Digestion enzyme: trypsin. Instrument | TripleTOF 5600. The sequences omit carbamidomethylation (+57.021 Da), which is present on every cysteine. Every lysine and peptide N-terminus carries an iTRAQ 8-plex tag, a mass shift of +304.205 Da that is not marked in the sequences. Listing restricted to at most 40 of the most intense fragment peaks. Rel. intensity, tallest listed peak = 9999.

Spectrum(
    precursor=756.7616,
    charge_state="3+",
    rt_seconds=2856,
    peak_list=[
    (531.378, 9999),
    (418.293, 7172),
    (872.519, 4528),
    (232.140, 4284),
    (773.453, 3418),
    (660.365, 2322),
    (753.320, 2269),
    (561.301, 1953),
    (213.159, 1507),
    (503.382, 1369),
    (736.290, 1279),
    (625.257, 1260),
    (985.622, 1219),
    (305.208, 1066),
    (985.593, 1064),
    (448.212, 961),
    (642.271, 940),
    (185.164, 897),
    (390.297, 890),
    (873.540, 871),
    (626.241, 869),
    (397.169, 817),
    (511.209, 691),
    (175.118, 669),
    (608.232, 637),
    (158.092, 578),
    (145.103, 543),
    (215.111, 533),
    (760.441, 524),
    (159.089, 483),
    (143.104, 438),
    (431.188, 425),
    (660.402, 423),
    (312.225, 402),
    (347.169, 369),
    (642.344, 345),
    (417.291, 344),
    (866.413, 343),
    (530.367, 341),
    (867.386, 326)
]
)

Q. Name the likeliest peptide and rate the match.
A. LLPPSDNNQIVLVITDGR
Confidence in the match: very strong

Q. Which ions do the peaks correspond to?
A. 175.118 is y1, 232.140 is y2, 347.169 is y3, 448.212 is y4, 561.301 is y5, 660.365 is y6, 773.453 is y7, 872.519 is y8, 985.593 is y9, 418.293 is b1, 531.378 is b2, 158.092 is y1-NH3, 215.111 is y2-NH3, 431.188 is y4-NH3, 390.297 is a1, 503.382 is a2, 185.164 is internal-IV-CO, 213.159 is internal-IV, 312.225 is internal-VLV, 397.169 is internal-PPSD, 511.209 is internal-PPSDN, 625.257 is internal-PPSDNN

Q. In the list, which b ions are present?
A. b1 and b2.